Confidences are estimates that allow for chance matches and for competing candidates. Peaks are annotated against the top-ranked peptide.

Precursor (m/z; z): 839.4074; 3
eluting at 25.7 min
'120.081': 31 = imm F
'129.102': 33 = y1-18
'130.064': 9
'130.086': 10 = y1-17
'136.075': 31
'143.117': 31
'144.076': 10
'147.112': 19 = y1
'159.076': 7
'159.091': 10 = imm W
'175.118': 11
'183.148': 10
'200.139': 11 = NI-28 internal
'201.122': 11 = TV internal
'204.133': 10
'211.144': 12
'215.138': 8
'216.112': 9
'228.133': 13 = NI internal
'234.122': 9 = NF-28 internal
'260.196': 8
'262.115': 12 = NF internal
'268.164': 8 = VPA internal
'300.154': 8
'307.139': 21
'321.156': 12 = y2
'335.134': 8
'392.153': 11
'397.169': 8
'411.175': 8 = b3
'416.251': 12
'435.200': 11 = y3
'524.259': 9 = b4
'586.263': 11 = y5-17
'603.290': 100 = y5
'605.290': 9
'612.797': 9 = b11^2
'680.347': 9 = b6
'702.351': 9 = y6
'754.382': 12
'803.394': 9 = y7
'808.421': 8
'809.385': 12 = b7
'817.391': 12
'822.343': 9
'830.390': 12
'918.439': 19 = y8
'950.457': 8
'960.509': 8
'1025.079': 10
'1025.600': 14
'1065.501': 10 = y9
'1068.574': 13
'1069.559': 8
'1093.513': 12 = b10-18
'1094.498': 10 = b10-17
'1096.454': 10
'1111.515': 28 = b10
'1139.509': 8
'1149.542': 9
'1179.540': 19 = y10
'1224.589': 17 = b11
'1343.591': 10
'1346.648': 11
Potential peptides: {"SWHLGVETSNIINFDTVPANC(pam)K": "fairly confident"}
Modified residues: propionamide on C21 | Calculated monoisotopic mass: 2515.2166 Da | Order not shown by the fragments: S1-H3, G5-V6, T8-N10, P18-A19

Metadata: Taxon: Arabidopsis thaliana. The peptides result from digestion with trypsin. The spectra come from LTQ, and fragmentation was by HCD.